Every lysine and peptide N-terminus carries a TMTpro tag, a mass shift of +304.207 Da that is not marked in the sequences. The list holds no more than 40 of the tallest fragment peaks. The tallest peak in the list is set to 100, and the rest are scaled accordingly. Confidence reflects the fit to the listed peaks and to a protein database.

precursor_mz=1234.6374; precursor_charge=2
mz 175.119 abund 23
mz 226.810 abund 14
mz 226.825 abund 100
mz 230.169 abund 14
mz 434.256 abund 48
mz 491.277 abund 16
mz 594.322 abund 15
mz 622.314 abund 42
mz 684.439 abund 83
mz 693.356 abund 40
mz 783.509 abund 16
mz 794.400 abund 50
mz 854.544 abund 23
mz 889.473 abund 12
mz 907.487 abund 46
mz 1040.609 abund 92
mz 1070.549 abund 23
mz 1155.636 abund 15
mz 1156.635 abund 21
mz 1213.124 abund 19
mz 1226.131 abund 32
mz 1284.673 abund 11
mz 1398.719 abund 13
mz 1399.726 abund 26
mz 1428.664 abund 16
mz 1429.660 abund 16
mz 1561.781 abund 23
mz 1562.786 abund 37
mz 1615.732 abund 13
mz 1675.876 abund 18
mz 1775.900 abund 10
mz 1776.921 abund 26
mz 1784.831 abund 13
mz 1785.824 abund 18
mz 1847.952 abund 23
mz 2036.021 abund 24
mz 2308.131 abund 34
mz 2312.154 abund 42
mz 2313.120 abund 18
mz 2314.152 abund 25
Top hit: EGMATIYNEN[+0.9840]GEAVPVTVLR (almost certain, 99%)
Modifications: deamidation on N10
Cleavages seen: 14 of 19
Protein match: Large ribosomal subunit protein uL3 (rplC, Q6MJ15)
Protein positions: 23-42
Order taken from the database: G11-E12, P15-L19
Interpreted peaks:
175.12	y(1)
434.26	b(1)
491.28	b(2)
594.32	a(3)
622.31	b(3)
684.44	y(6)
693.36	b(4)
783.51	y(7)
794.40	b(5)
854.54	y(8)
889.47	b(6)-H2O
907.49	b(6)
1040.61	y(10)
1070.55	b(7)
1155.64	y(11)
1156.64	y(11) isotope
1226.13	precursor-NH3^2+
1284.67	y(12)
1398.72	y(13)
1428.66	b(10)
1429.66	b(10) isotope
1561.78	y(14)
1562.79	y(14) isotope
1775.90	y(16)
1784.83	b(14)
1785.82	b(14) isotope

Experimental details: The proteins had been digested by trypsin. For these measurements the instrument was Orbitrap Fusion Lumos.